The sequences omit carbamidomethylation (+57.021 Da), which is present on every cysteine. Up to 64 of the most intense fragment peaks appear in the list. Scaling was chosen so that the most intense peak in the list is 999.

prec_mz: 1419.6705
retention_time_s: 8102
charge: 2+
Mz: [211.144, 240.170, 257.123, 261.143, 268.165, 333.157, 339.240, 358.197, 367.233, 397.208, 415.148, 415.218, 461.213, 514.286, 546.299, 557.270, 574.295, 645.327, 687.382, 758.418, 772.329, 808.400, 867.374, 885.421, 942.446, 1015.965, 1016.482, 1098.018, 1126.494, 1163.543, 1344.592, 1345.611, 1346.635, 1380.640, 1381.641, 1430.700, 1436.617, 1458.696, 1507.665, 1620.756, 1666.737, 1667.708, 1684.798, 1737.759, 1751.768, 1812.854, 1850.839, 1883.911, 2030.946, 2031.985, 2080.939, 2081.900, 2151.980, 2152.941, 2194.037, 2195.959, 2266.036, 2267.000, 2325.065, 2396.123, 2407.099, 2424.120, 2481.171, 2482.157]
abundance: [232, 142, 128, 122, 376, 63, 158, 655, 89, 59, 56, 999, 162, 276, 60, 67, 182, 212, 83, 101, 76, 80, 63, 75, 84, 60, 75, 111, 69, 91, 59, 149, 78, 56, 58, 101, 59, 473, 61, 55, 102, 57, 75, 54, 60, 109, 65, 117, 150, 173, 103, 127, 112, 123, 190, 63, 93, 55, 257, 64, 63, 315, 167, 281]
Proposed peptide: GFQQILAGDYDHLPEQAFYMVGPIE - confident, 99%
Modifications: none
Molecular formula: C131H188N30O39S
Matched intensity: 76%
Cleavages seen: 16 of 24
Neutral mass: 2837.326 Da
Cleavage: one end was not made by the enzyme
Residues whose order the peaks leave open: G1-Q3, G8-H12, P14-E15, I24-E25
Annotated peaks: 415.218 [y4], 358.197 [y3], 1458.696 [b13], 268.165 [internal GPI], 2424.120 [b21], 2482.157 [b22 M+1], 514.286 [y5], 2325.065 [b20], 211.144 [internal LP], 645.327 [y6], 2194.037 [b19], 574.295 [b5], 2481.171 [b22], 461.213 [b4], 2030.946 [b18], 1345.611 [b12], 257.123 [internal QQ], 261.143 [y2], 1883.911 [b17], 2151.980 [y19], 1812.854 [b16], 2080.939 [y18], 758.418 [b7], 1430.700 [a13], 367.233 [internal VGPI], 942.446 [b17^2+], 687.382 [b6], 808.400 [y7], 1684.798 [b15], 557.270 [b5-NH3], 2396.123 [a21], 2407.099 [b21-NH3], 333.157 [b3], 546.299 [a5], 1015.965 [b18^2+], 397.208 [y4-H2O], 1381.641 [y12 M+1], 1380.640 [y12]

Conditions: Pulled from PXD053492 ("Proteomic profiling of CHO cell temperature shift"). This one is from Cricetulus griseus. Sample conditions: strain: CHO-K1 (monoclonal antibody producing); material: cells; medium: SFM-II; treatment: 37 °C (no shift). The peptides come from proteins digested with trypsin. The instrument in this experiment was Orbitrap Eclipse; ions were fragmented by HCD.